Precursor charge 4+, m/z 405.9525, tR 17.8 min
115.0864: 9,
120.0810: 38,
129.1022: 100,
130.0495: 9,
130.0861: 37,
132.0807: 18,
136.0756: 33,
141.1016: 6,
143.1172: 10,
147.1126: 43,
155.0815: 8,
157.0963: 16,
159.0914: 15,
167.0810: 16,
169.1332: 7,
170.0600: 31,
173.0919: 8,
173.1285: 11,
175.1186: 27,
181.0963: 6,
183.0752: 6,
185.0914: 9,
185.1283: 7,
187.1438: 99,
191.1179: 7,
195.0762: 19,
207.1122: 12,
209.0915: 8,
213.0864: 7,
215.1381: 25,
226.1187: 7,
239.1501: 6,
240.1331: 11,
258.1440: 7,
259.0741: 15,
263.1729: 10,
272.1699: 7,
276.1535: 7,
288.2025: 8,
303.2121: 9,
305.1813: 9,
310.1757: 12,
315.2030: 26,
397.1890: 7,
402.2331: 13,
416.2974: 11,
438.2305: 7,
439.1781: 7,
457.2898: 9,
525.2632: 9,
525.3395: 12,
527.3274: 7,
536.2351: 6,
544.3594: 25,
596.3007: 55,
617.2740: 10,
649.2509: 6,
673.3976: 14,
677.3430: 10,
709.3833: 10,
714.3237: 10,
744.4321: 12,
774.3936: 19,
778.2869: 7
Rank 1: VKEM[Oxidation]EDEAEQLRK (confidence 0.99)
Mods: oxidation on M4
Bonds covered: 6 of 12
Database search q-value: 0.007
Order taken from the database: V1-E7
Labelled peaks: y1-H2O at 129.10, y1 at 147.11, y1-NH3 at 130.09, y4 at 544.36, y5 at 673.40, y6 at 744.43, y3 at 416.30, y2 at 303.21, b7^2 at 439.18, y4-NH3 at 527.33

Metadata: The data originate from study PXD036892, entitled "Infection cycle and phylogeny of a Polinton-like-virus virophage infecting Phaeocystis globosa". Conditions of this sample: method: Q Exactive HF. For digestion, trypsin was used. Fragmentation | HCD.